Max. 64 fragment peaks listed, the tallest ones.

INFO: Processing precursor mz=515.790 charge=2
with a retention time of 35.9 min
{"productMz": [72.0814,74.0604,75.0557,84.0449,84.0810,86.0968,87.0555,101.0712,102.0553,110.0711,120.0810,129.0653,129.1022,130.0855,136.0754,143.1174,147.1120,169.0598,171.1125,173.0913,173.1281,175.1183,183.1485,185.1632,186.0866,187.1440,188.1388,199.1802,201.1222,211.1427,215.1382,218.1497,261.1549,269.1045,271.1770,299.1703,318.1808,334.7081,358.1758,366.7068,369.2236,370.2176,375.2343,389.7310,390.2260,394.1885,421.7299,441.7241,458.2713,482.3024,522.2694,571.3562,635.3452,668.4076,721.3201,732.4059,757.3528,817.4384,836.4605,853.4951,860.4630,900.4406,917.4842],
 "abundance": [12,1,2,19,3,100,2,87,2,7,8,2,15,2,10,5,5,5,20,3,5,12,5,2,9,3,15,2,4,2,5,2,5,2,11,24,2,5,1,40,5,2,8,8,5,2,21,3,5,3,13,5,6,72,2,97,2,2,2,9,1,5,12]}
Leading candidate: IGQPIM(ox)SIR (0.99)
PTMs: oxidation on M6 | Intensity explained: 78% | Bonds covered: 7 of 8 | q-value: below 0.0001 | Source protein: Large ribosomal subunit protein uL16 (100120189, A0A7M7GGK3) | Location: 131-139 | Measured neutral mass: 1029.565 Da
Annotation: imm Q-NH3 at 84.0449; imm L/I at 86.0968; imm Q at 101.0712; a2 at 143.1174; b2 at 171.1125; int SI-CO at 173.1281; y1 at 175.1183; int PI-CO at 183.1485; int GQ at 186.0866; int SI at 201.1222; int PI at 211.1427; a3 at 271.1770; b3 at 299.1703; y5++ at 318.1808; y6-CH4SO++ at 334.7081; int PIM(ox) at 358.1758; y6++ at 366.7068; y3 at 375.2343; y7-H2O++ at 421.7299; y4-CH4SO at 458.2713; y4 at 522.2694; y5-CH4SO at 571.3562; y6-CH4SO at 668.4076; y6 at 732.4059; y7 at 860.4630; y8 at 917.4842

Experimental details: Sample: Nasonia vitripennis. Proteolytic enzyme: trypsin. Acquisition was done on Q Exactive HF.